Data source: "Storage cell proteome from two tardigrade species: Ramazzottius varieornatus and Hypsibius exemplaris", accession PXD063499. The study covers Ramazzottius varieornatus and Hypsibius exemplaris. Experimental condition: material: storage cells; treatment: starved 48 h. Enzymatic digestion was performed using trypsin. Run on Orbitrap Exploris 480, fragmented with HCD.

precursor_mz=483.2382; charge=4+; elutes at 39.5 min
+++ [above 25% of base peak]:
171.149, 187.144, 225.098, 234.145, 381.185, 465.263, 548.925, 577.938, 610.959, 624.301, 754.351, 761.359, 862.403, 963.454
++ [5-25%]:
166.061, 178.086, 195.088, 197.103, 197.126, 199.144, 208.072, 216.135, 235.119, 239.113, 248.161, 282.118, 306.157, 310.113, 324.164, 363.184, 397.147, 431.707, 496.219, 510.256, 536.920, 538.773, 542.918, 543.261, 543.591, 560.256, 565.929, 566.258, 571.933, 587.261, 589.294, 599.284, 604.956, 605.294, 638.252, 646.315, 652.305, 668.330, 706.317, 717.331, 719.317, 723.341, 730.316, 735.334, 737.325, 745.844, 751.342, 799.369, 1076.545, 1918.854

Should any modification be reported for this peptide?
Yes, the following: deamidation on N6.

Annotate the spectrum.
y2 +SK: 234.145
y3 +E: 363.184
y4 +F: 510.256
y5 +N: 624.301
y6 +H: 761.359
y6^2: 381.185
y7 +T: 862.403
y7^2: 431.707
y8 +T: 963.454
y9 +L: 1076.545
y9^2: 538.773
y10^2 +T: 589.294
y12^2 +GT: 668.330
y14^2 +GN[Deamidated]: 754.351
y15^3 +H: 548.925
y16^3 +S: 577.938
y17^3 +V: 610.959
b2 +VV: 199.144
b7: 652.305
y2-H2O: 216.135
y13-NH3^2: 717.331
y14-NH3^2: 745.844
b8-H2O: 735.334
a2: 171.149
int. HG: 195.088
int. SH-CO: 197.103
int. SH: 225.098
int. TH: 239.113
int. SHG: 282.118
int. VSH-H2O: 306.157
int. HGN[Deamidated]: 310.113
int. VSH: 324.164
int. SHGN[Deamidated]: 397.147

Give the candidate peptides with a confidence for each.
VVSHGN[Deamidated]GTTLTTHNFESK (95%)

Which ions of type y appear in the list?
y2, y3, y4, y5, y6, y7, y8, y9, y10, y12, y14, y15, y16 and y17.

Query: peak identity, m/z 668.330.
The peak at m/z 668.330 comes from y12^2, that is, the last 12 residues (GTTLTTHNFESK), charge 2+.